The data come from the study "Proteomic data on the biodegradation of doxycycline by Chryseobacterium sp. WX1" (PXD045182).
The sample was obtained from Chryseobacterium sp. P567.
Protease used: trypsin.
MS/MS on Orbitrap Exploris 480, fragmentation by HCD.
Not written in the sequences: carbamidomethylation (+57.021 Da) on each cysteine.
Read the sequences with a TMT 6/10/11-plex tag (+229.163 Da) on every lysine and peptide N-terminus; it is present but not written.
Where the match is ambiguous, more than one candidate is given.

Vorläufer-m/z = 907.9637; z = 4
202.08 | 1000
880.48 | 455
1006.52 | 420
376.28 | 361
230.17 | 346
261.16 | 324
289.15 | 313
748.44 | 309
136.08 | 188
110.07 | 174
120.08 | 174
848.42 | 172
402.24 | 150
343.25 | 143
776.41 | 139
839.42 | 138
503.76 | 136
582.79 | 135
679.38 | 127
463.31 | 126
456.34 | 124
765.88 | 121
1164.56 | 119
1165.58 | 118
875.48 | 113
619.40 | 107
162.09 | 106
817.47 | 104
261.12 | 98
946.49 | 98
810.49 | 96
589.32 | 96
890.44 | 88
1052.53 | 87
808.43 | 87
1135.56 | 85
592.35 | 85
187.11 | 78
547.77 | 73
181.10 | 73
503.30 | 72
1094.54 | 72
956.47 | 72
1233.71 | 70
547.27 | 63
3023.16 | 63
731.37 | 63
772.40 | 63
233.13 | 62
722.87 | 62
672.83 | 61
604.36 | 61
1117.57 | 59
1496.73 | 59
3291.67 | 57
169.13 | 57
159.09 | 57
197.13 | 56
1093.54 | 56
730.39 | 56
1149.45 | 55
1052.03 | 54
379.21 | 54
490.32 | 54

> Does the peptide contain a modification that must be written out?
Yes. The peptide carries the following: oxidation on M20.

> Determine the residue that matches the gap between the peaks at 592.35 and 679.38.
The separation is 87.03, consistent with serine (S) at residue mass 87.03.

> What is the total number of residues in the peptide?
The peptide has 29 residues.

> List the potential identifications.
LMDYGFHAPTVSFPVAGTLM[Oxidation]IEPTESESK
ID confidence: 0.99

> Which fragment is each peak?
m/z 376.28: y1 +K
m/z 463.31: y2 +S
m/z 592.35: y3 +E
m/z 679.38: y4 +S
m/z 808.43: y5 +E
m/z 1006.52: y7 +PT
m/z 503.76: y7^2
m/z 1135.56: y8 +E
m/z 1052.53: y27^3
m/z 343.25: b1 +L
m/z 589.32: b3 +MD
m/z 956.47: b6 +YGF
m/z 1093.54: b7 +H
m/z 547.27: b7^2
m/z 1164.56: b8 +A
m/z 582.79: b8^2
m/z 731.37: b11^2 +PTV
m/z 848.42: b13^2 +SF
m/z 946.49: b15^2 +PV
m/z 1117.57: b19^2
m/z 672.83: b10-H2O^2
m/z 765.88: b12-H2O^2
m/z 839.42: b13-H2O^2
m/z 1052.03: b18-H2O^2
m/z 169.13: PV-CO internal
m/z 187.11: VS internal
m/z 197.13: PV internal
m/z 233.13: LM[Oxidation]-CO internal
m/z 261.12: LM[Oxidation] internal
m/z 110.07: Imm-H
m/z 120.08: Imm-F
m/z 136.08: Imm-Y
m/z 230.17: tag ion
m/z 547.77: b7^2+i
m/z 1094.54: b7+i